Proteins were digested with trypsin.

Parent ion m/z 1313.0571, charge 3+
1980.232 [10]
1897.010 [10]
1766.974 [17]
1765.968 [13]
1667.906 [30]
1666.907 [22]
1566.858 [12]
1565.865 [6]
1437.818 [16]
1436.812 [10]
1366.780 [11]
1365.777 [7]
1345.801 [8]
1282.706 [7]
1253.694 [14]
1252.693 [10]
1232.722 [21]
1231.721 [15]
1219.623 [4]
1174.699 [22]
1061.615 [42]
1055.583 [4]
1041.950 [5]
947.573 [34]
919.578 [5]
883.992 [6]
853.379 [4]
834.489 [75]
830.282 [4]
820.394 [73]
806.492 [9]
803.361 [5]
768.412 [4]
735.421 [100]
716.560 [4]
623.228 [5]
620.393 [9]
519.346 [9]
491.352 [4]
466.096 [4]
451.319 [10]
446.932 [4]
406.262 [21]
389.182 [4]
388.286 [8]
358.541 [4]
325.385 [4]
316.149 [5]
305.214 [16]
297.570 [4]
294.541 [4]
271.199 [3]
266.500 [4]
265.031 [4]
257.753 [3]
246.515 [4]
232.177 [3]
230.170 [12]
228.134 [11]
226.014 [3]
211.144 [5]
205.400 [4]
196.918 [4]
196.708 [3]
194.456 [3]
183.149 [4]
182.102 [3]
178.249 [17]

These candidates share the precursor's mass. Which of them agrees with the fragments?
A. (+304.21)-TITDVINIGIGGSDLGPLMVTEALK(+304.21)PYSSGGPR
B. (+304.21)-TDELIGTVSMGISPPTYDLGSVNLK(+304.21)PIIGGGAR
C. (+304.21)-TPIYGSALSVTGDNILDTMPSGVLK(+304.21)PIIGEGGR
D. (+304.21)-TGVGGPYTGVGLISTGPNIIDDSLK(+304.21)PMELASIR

Best fit: A
Ion matches (b and y): 17 for A, 1 for B, 2 for C and 1 for D.

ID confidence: 0.99
Fragment matches: 183.149 PL-CO internal, 211.144 PL internal, 228.134 IN internal, 305.214 cleaved tag, 316.149 TDV internal, 406.262 b1, 491.352 a2, 519.346 b2, 620.393 b3, 735.421 b4, 803.361 y8-NH3, 806.492 a5, 820.394 y8, 834.489 b5, 919.578 a6, 947.573 b6, 1061.615 b7, 1174.699 b8, 1231.721 b9, 1232.722 b9 13C, 1252.693 y9, 1253.694 y9 13C, 1365.777 y10, 1366.780 y10 13C, 1436.812 y11, 1437.818 y11 13C, 1565.865 y12, 1566.858 y12 13C, 1666.907 y13, 1667.906 y13 13C, 1765.968 y14, 1766.974 y14 13C, 1897.010 y15